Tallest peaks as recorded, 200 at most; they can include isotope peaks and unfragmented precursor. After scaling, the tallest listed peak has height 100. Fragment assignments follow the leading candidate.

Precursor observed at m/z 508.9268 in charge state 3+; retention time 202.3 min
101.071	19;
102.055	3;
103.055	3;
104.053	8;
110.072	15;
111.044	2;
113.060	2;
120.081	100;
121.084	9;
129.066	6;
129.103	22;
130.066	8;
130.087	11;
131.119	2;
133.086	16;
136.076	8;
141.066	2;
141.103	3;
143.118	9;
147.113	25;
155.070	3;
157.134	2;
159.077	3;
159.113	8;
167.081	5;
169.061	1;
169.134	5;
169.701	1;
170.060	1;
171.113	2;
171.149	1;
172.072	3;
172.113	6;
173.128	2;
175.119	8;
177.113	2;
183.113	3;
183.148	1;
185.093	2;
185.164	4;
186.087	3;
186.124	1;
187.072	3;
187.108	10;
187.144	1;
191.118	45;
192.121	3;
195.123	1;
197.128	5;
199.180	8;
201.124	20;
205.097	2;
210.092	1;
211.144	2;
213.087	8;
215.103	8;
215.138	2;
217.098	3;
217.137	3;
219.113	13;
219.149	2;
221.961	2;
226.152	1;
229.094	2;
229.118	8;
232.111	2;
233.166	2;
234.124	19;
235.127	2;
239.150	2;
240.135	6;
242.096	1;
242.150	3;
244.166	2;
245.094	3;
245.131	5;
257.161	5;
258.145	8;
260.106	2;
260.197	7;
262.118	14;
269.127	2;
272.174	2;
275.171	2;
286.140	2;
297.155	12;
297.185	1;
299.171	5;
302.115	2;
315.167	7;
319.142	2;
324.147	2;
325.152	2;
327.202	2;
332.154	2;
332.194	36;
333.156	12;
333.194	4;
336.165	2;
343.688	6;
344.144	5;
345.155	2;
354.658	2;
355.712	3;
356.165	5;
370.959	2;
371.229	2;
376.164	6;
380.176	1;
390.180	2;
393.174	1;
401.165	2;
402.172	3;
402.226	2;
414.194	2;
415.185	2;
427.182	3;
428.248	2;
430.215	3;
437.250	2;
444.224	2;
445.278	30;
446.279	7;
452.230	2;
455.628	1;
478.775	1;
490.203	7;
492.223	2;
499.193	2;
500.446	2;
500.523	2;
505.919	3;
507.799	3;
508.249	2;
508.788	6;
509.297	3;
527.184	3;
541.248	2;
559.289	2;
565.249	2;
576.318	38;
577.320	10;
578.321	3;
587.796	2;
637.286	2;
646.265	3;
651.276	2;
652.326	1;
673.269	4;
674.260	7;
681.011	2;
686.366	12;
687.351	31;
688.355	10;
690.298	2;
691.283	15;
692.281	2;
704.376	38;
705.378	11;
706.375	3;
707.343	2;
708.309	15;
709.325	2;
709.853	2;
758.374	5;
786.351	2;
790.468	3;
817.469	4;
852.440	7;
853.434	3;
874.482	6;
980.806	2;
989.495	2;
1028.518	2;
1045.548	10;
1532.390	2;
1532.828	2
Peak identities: 147.113 is y1 +K; 275.171 is y2 +Q; 332.194 is y3 +G; 445.278 is y4 +L; 576.318 is y5 +M; 704.376 is y6 +Q; 874.482 is y8 +GL; 1045.548 is y10 +GN; 219.113 is b2 +AF; 333.156 is b3 +N; 708.309 is b7; 129.103 is y1-H2O; 130.087 is y1-NH3; 257.161 is y2-H2O; 258.145 is y2-NH3; 315.167 is y3-NH3; 428.248 is y4-NH3; 559.289 is y5-NH3; 687.351 is y6-NH3; 1028.518 is y10-NH3; 690.298 is b7-H2O; 691.283 is b7-NH3; 191.118 is a2; 143.118 is internal GL-CO; 171.113 is internal GL; 172.072 is internal GN; 186.087 is internal GQ; 205.097 is internal FG; 217.137 is internal ML-CO; 229.094 is internal GNG; 232.111 is internal QM-CO; 234.124 is internal FN-CO; 242.150 is internal LQ; 245.131 is internal ML; 260.106 is internal QM; 262.118 is internal FN; 299.171 is internal GLQ; 319.142 is internal NFG; 376.164 is internal FGNG; 430.215 is internal GLQM; 101.071 is immonium Q; 104.053 is immonium M; 120.081 is immonium F; 121.084 is immonium F 13C; 192.121 is a2 13C; 235.127 is internal FN-CO 13C; 333.194 is y3 13C; 446.279 is y4 13C; 577.320 is y5 13C; 578.321 is y5 13C2; 688.355 is y6-NH3 13C; 692.281 is b7-NH3 13C; 705.378 is y6 13C
Ranked matches:
1. AFNFGNGLQMLGQK (99%)
Theoretical neutral mass: 1523.7555 Da
Precursor error: +2.0 ppm
From protein: Fatty acid CoA ligase Acsl3 (ACSL3, O95573)
Protein positions: 144-157
Observed mass: 1523.759 Da

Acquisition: Species of origin: Homo sapiens. Recorded for this sample: material: cell line; strain: IOSE7576. Proteins were subjected to digestion with trypsin. The data were collected using HCD fragmentation.